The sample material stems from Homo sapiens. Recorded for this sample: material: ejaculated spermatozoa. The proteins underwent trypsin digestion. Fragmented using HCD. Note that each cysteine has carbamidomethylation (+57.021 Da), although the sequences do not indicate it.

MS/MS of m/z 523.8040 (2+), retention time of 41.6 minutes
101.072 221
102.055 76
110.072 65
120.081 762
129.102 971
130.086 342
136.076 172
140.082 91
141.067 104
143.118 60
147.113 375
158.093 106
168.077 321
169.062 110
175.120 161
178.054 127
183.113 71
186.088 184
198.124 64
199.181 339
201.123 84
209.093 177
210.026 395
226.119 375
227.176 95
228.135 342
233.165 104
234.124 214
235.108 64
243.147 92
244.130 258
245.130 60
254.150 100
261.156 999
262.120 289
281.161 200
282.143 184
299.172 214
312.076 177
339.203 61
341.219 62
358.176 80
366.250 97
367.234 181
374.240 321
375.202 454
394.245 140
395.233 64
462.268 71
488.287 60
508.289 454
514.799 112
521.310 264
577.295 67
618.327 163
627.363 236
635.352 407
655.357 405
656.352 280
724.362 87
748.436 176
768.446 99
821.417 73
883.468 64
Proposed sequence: QGLINFLNK
How sure: 99%
Runners-up: none close
PTMs: none; Molecular formula: C48H79N13O13; Theoretical neutral mass: 1045.5920 Da; Observed mass: 1045.593 Da; Order not fixed by the main ion series: Q1-G2
Labelled peaks:
101.072	a(1)
120.081	immonium F
129.102	y(1)-H2O
130.086	y(1)-NH3
147.113	y(1)
158.093	a(2)
168.077	b(2)-H2O
169.062	b(2)-NH3
186.088	b(2)
199.181	internal LI-CO
227.176	internal LI
228.135	internal IN
234.124	internal NF-CO
243.147	y(2)-H2O
244.130	y(2)-NH3
261.156	y(2)
262.120	internal NF
281.161	b(3)-H2O
282.143	b(3)-NH3
299.172	b(3)
341.219	internal LIN
374.240	y(3)
375.202	internal INF
394.245	b(4)-H2O
395.233	b(4)-NH3
488.287	internal LINF
508.289	b(5)-H2O
514.799	p-H2O^2+
521.310	y(4)
618.327	y(5)-NH3
635.352	y(5)
655.357	b(6)-H2O
748.436	y(6)
768.446	b(7)-H2O
883.468	b(8)-NH3